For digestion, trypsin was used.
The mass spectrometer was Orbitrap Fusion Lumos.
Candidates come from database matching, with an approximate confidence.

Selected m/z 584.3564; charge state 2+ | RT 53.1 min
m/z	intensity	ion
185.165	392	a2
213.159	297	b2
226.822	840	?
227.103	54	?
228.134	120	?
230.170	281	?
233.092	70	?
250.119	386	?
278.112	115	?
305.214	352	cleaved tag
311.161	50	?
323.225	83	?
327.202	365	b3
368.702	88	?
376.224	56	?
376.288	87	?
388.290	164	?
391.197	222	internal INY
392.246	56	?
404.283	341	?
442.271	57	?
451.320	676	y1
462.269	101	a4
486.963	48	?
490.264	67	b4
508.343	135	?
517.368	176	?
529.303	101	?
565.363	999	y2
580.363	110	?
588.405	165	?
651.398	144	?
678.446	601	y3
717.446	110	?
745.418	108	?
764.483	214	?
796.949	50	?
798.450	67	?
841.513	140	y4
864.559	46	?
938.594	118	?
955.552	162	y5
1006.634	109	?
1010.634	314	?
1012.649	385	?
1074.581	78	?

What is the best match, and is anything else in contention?
VINYLNK[TMTpro]
Reliability: confident, 98%

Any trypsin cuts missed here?
Missed sites: 0.